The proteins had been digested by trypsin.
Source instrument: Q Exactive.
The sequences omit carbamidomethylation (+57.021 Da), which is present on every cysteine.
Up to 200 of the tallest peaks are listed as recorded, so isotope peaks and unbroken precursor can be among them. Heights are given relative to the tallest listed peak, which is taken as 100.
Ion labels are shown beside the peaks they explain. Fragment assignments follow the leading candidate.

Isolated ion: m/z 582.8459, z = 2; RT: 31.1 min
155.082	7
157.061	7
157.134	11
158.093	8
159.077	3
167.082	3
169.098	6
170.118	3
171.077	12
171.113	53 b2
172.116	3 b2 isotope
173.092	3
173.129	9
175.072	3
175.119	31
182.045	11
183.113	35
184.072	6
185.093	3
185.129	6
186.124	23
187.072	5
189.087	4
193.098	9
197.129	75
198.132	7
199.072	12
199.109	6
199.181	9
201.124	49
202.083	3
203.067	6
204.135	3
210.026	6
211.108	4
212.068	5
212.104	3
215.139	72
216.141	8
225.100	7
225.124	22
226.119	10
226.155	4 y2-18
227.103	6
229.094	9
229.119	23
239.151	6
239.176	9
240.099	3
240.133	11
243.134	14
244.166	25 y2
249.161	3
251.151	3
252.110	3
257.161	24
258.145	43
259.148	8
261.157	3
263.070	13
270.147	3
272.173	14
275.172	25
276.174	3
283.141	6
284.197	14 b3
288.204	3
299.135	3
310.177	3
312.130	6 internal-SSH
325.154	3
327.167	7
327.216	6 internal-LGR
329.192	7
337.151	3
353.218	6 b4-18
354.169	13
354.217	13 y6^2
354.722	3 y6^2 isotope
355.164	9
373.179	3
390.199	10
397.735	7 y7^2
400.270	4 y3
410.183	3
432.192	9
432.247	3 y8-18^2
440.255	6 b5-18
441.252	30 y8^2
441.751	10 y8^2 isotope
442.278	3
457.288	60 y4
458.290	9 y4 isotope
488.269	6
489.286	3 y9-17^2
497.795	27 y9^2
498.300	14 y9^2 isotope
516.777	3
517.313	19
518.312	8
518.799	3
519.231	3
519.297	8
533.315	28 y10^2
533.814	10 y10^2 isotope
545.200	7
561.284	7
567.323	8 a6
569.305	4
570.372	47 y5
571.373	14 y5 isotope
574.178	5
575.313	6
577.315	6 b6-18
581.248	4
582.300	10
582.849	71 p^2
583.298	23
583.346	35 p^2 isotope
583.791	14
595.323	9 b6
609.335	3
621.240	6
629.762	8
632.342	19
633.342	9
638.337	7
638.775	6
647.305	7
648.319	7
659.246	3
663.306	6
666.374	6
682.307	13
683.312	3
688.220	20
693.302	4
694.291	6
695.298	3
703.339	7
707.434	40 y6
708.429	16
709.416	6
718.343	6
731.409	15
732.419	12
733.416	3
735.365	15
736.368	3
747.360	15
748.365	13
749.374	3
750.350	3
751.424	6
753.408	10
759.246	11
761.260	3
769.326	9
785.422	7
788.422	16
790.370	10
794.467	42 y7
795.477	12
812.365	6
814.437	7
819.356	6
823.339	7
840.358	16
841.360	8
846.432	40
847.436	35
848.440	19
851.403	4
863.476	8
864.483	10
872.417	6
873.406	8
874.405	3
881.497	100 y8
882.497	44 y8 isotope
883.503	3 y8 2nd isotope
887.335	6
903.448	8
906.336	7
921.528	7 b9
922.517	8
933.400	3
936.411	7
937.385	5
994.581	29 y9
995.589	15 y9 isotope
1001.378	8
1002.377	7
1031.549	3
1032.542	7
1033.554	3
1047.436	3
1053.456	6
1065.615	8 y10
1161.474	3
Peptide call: VAISSHLGRPK
Match confidence: near certain, 99%
Formula: C51H89N17O14 | Intensity explained: 34% | Bond coverage: 9 of 10